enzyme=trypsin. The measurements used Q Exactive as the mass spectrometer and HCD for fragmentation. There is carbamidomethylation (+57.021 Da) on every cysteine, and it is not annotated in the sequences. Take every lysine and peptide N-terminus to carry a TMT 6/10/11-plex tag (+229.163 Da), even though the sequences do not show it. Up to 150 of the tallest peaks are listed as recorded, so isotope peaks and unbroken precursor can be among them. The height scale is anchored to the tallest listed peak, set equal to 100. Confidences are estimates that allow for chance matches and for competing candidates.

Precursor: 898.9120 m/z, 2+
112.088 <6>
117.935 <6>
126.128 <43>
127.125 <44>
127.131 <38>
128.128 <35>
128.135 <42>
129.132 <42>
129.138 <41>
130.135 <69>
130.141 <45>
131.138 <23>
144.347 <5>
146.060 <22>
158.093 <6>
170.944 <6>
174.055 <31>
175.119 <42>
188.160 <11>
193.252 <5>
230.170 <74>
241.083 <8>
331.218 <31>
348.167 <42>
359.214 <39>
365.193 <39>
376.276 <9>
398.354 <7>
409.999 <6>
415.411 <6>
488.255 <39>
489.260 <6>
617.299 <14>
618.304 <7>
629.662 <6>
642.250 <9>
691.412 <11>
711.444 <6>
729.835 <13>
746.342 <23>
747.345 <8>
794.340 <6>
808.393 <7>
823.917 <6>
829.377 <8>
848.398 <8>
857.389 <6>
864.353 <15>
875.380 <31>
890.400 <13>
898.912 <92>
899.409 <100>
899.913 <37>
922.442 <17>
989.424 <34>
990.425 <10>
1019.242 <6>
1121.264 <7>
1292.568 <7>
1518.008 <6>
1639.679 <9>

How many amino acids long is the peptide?
A total of 12 residues.

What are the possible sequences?
- EEEEENVQSEW(+3.99)R [0.90]

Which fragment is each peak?
112.09 -> imm. R-NH3 | 126.13 -> reporter | 127.13 -> reporter | 127.13 -> reporter | 128.13 -> reporter | 128.14 -> reporter | 129.13 -> reporter | 129.14 -> reporter | 130.14 -> reporter | 130.14 -> reporter | 131.14 -> reporter | 158.09 -> y1-NH3+ | 175.12 -> y1+ | 230.17 -> intact tag | 331.22 -> a1+ | 348.17 -> y2-NH3+ | 359.21 -> b1+ | 365.19 -> y2+ | 488.26 -> b2+ | 489.26 -> b2+ isotope | 617.30 -> b3+ | 618.30 -> b3+ isotope | 746.34 -> b4+ | 747.35 -> b4+ isotope | 808.39 -> y6+ | 875.38 -> b5+ | 890.40 -> precursor-NH3++ | 898.91 -> precursor++ | 899.41 -> precursor++ isotope | 899.91 -> precursor++ 2nd isotope | 922.44 -> y7+ | 989.42 -> b6+ | 990.43 -> b6+ isotope